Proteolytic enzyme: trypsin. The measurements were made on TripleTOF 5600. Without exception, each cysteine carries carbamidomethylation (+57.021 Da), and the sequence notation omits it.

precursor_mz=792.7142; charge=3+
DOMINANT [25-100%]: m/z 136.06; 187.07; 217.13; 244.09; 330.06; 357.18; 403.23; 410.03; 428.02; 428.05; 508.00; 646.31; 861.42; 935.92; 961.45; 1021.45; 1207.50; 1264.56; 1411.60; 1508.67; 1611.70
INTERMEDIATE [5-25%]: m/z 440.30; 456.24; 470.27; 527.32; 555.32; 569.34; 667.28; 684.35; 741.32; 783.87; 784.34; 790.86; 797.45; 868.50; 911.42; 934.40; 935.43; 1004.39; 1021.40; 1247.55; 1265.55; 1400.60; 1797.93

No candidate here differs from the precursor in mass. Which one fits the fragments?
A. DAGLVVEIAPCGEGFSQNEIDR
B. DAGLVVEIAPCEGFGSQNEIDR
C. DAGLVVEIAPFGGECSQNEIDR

(C)
Ion types: b and y; matched: 13 for A, 13 for B and 15 for C.

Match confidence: confident
Matched peaks: {"b2": 187.07, "b3": 244.09, "b4": 357.18, "y3": 403.23, "b5": 456.24, "a6": 527.32, "b6": 555.32, "y5": 646.31, "b7": 684.35, "b8": 797.45, "y7": 861.42, "b9": 868.50, "y16++": 911.42, "y8-NH3": 1004.39, "y8": 1021.45, "y10": 1207.50, "y12": 1411.60, "y13": 1508.67}